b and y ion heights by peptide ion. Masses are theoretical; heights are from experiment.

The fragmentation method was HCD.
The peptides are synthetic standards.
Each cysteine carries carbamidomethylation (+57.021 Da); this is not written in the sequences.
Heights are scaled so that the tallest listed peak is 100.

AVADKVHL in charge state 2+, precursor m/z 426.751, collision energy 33
132.10 = 3.0 (y1)
171.11 = 43.0 (b2)
242.15 = 3.0 (b3)
248.67 = 1.0 (y4^2)
269.16 = 100.0 (y2)
306.18 = 3.0 (y5^2)
341.70 = 17.0 (y6^2)
361.20 = 1.0 (b7^2)
368.23 = 18.0 (y3)
391.23 = 13.0 (y7^2)
496.32 = 15.0 (y4)
584.34 = 3.0 (b6)
611.35 = 20.0 (y5)
682.39 = 72.0 (y6)
721.40 = 2.0 (b7)
781.46 = 3.0 (y7)

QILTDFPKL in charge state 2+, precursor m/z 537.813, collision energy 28
132.10 = 5.0 (y1)
242.15 = 26.0 (b2)
260.20 = 19.0 (y2)
355.23 = 6.0 (b3)
357.25 = 76.0 (y3)
360.70 = 6.0 (y6^2)
417.24 = 13.0 (y7^2)
472.27 = 13.0 (b8^2)
504.32 = 54.0 (y4)
571.31 = 2.0 (b5)
619.34 = 44.0 (y5)
718.38 = 2.0 (b6)
720.39 = 99.0 (y6)
833.48 = 100.0 (y7)
946.56 = 7.0 (y8)

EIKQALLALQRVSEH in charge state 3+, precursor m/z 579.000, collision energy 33
156.08 = 100.0 (y1)
243.13 = 5.7 (b2)
285.12 = 6.9 (y2)
371.23 = 2.3 (b3)
372.15 = 10.3 (y3)
378.19 = 2.3 (y6^2)
434.74 = 9.2 (y7^2)
470.25 = 18.4 (y8^2)
471.22 = 3.4 (y4)
499.29 = 5.7 (b4)
526.80 = 24.1 (y9^2)
570.32 = 4.6 (b5)
583.34 = 23.0 (y10^2)
618.86 = 47.1 (y11^2)
627.32 = 8.0 (y5)
682.89 = 35.6 (y12^2)
746.93 = 26.4 (y13^2)
755.38 = 12.6 (y6)
790.46 = 3.4 (b14^2)
868.46 = 16.1 (y7)
939.50 = 23.0 (y8)
1052.58 = 11.5 (y9)
1165.67 = 4.6 (y10)
1236.71 = 3.4 (y11)